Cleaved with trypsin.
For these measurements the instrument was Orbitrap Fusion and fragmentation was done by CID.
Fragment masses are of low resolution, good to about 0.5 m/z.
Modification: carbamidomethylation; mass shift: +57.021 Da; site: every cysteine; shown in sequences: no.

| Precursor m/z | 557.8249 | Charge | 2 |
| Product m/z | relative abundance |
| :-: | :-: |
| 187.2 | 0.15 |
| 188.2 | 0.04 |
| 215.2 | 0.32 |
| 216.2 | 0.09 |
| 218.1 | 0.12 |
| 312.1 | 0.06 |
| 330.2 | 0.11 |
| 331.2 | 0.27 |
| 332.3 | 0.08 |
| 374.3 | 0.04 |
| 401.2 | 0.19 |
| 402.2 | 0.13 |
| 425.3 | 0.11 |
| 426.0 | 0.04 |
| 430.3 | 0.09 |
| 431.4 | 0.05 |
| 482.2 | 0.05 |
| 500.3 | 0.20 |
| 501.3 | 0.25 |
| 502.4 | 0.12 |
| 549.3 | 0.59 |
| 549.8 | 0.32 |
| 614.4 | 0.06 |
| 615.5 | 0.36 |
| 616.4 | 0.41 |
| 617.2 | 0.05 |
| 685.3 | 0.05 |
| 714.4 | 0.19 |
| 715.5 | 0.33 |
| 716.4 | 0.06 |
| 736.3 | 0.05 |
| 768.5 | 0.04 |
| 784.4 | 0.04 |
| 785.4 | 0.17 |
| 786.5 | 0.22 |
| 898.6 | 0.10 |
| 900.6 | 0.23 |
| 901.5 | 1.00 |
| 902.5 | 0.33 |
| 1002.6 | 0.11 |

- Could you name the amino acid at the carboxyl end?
  Lysine (K)

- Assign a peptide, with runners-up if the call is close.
  LTDAVNAVIAK [very strong, 99%]

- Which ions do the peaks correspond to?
  549.3 [precursor-H2O²⁺]; 615.5 [y6]; 215.2 [b2]; 549.8 [precursor-NH3²⁺]; 331.2 [y3]; 501.3 [y5]; 900.6 [y9]; 500.3 [b5]; 714.4 [y7]; 401.2 [b4]; 785.4 [y8]; 187.2 [a2]; 218.1 [y2]; 330.2 [b3]; 430.3 [y4]; 312.1 [b3-H2O]; 614.4 [b6]; 482.2 [b5-H2O]; 685.3 [b7]; 784.4 [b8]; 768.5 [y8-NH3]

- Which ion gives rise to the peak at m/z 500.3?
  The peak at m/z 500.3 comes from b5, that is, the first 5 residues (LTDAV), charge 1+.